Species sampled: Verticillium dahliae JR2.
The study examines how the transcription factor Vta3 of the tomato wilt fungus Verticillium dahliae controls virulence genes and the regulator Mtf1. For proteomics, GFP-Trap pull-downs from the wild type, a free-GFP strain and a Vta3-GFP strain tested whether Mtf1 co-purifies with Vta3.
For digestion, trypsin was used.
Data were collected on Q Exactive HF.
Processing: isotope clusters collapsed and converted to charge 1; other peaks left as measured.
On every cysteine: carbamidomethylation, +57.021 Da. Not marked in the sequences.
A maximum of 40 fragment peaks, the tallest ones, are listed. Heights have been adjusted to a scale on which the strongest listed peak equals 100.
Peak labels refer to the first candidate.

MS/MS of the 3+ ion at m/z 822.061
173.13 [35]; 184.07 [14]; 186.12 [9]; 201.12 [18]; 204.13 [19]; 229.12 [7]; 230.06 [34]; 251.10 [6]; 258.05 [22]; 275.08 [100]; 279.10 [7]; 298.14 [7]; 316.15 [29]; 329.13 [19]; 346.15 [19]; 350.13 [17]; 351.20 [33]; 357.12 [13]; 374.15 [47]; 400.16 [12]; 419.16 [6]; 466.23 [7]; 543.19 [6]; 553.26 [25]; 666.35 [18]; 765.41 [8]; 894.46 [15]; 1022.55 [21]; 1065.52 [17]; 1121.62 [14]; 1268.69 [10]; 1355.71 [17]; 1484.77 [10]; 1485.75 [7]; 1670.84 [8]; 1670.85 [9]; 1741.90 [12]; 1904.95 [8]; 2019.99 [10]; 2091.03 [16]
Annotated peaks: y2 +GK (204.13), y3 +F (351.20), y4 +D (466.23), y5 +S (553.26), y6 +I (666.35), y7 +V (765.41), y8 +E (894.46), y9 +K (1022.55), y10 +V (1121.62), y11 +F (1268.69), y12 +S (1355.71), y13 +E (1484.77), y15 +SV (1670.85), y16 +A (1741.90), y17 +Y (1904.95), y18 +D (2019.99), y19 +A (2091.03), b2 +CN (275.08), b3 +V (374.15), y2-H2O (186.12), b2-NH3 (258.05), b3-NH3 (357.12), b5-NH3 (543.19), a3 (346.15), IS-CO internal (173.13), IS internal (201.12), VE internal (229.12), DY-CO internal (251.10), DY internal (279.10), SVE-H2O internal (298.14), SVE internal (316.15), ADY internal (350.13)
Call: CNVADYASVESFVKEVISDFGK (0.99)
Mods: only the fixed ones | Calculated mass: 2463.1628 Da | Share of listed intensity explained: 84% | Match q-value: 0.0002 | Source protein: L-xylulose reductase (BJF96_g3324, A0A2J8C9H0) | Species: Verticillium dahliae | Precursor neutral mass: 2463.161 Da | Residues the ladder does not order: C1-N2, S8-V9, G21-K22